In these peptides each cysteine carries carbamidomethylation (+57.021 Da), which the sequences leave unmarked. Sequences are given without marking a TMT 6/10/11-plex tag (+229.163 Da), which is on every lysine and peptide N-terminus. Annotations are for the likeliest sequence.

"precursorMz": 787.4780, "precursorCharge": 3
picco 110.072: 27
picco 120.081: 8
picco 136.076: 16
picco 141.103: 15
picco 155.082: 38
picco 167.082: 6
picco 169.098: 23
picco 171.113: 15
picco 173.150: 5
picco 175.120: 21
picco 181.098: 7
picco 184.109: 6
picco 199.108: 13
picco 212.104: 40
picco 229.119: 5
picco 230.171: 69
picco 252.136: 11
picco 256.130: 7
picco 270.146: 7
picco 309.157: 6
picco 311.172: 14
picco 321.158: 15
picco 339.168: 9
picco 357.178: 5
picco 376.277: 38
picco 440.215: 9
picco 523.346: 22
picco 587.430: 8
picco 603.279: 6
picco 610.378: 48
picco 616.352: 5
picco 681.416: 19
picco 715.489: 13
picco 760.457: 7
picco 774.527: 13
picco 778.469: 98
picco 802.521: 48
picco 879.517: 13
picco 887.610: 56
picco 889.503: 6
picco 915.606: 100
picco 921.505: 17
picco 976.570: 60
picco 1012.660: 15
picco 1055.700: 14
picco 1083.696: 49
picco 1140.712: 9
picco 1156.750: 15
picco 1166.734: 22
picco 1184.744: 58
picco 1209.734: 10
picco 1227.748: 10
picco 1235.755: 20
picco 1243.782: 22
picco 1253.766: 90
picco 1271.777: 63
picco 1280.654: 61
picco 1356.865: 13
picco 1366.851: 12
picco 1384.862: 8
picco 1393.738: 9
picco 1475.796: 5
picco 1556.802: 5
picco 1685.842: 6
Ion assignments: 376.28 (y1), 523.35 (y2), 610.38 (y3), 681.42 (y4), 778.47 (y5), 879.52 (y6), 976.57 (y7), 587.43 (b1), 715.49 (b2), 802.52 (b3), 915.61 (b4), 1012.66 (b5), 1083.70 (b6), 1184.74 (b7), 1271.78 (b8), 1384.86 (b9), 760.46 (y5-H2O), 1166.73 (b7-H2O), 1253.77 (b8-H2O), 1366.85 (b9-H2O), 774.53 (a3), 887.61 (a4), 1055.70 (a6), 1156.75 (a7), 1243.78 (a8), 1356.87 (a9), 141.10 (PA-CO internal), 169.10 (PA internal), 171.11 (PT-CO internal), 181.10 (PT-H2O internal), 199.11 (PT internal), 252.14 (PAT-H2O internal), 256.13 (PAS internal), 270.15 (PAT internal), 357.18 (PATS internal), 120.08 (immonium F), 230.17 (cleaved tag)
Putative peptide: KQSLPATSIPTPASFK
Probability correct: 99%
Precursor error: +1.6 ppm; Matched intensity: 74%; Bond coverage: 15 of 15; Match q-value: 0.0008; Source protein: E3 SUMO-protein ligase RanBP2 (RANBP2, P49792); Organism: Homo sapiens; Neutral mass: 2359.412 Da; Residues whose order the peaks leave open: none

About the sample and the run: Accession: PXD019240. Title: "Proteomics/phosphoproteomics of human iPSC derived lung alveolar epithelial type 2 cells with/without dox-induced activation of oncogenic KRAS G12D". The sample analysed here came from Homo sapiens. Sample details: strain: iPSC line with NKX2-1 GFP and SFTPC tdTomato reporters; material: iPSC-derived alveolar epithelial type 2 cells; genotype: doxycycline-inducible KRAS G12D in AAVS1; extract: whole proteome; tmt mix: doxycycline vs vehicle. The sample was digested using trypsin. Data were collected on Q Exactive HF-X. Note that fragments of known charge are reported as if singly charged.